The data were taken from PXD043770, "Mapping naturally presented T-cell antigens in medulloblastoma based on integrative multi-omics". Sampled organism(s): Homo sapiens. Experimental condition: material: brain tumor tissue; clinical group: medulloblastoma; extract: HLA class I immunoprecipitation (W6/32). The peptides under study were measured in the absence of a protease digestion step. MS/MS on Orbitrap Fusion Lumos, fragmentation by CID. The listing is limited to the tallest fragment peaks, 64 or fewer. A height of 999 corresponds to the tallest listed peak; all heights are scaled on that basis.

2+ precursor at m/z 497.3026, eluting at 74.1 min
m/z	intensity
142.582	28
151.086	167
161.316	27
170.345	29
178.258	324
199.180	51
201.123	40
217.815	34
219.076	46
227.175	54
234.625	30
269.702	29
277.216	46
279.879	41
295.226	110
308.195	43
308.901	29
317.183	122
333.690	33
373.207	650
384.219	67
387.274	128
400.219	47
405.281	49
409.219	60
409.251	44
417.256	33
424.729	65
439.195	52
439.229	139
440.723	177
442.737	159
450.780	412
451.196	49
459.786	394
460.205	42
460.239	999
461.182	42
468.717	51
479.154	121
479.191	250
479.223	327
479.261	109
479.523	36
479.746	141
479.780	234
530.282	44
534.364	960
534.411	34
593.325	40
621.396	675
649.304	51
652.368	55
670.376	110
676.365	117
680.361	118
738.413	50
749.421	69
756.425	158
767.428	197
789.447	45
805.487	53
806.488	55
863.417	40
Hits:
  LLPPLSPSLG (confident, 99%)
Molecular formula: C47H80N10O13
Cleavages seen: 5 of 9
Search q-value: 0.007
Protein: Insulin-like growth factor-binding protein-like 1 (IGFBPL1, Q8WX77)
Residues: 18-27
Order not fixed by the main ion series: P4-L5, P7-S8, L9-G10
Ions assigned:
373.21 y4
460.24 y5
670.38 y7
767.43 y8
227.18 b2
534.36 b5
621.40 b6
805.49 b8
652.37 y7-H2O
749.42 y8-H2O
199.18 a2
308.20 LPP internal
806.49 b8 isotope
Likely also present: SLAQYLINA, 2+, precursor 496.77. Ions: b2 201.12, y3 317.18, b4 400.22, y5 593.33, b6 676.37, b7 789.45